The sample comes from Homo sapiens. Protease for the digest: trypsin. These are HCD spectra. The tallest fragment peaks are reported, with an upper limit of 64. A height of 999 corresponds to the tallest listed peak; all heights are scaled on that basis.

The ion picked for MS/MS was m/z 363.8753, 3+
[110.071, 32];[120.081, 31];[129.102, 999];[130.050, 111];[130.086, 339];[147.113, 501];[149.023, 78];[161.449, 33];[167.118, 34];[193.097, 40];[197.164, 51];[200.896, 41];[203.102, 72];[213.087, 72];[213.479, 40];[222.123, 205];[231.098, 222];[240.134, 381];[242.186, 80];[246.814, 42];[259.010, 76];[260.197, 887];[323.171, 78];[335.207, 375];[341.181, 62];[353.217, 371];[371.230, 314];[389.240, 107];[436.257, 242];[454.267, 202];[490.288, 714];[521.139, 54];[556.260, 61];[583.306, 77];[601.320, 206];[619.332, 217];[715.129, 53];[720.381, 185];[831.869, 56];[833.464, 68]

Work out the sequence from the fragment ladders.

Neutral mass 1088.604 Da (precursor m/z 363.8753, 3+).

Stepping through the y ions from the C-terminus, beginning from water plus a proton (19.018):
y1 147.113: +128.095 = K
y2 260.197: +113.084 = L/I
y3 389.240: +129.043 = E
y4 490.288: +101.048 = T
y5 619.332: +129.044 = E
y6 720.381: +101.049 = T
y7 833.464: +113.083 = L/I
Whole peptide (MH+) minus the last y ion: 256.15 = perhaps K + Q (order unknown)

Together the steps give [256.15]LTETELK, with each open stretch written as its mass. Read L as L or I.

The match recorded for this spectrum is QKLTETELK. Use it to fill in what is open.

Gap 256.15 -> QK (256.154)
Total: 1088.608 Da calculated, 1088.604 Da from the precursor.

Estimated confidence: almost certain, 99%
Fragment matches: 120.08 [b(2)-18^2]; 129.10 [y(1)-18]; 130.09 [y(1)-17]; 147.11 [y(1)]; 203.10 [internal TE-28]; 213.09 [internal TE-18]; 231.10 [internal TE]; 240.13 [b(2)-17]; 242.19 [y(2)-18]; 260.20 [y(2)]; 353.22 [b(3)-17]; 371.23 [y(3)-18]; 389.24 [y(3)]; 454.27 [b(4)-17]; 490.29 [y(4)]; 583.31 [b(5)-17]; 601.32 [y(5)-18]; 619.33 [y(5)]; 720.38 [y(6)]; 833.46 [y(7)]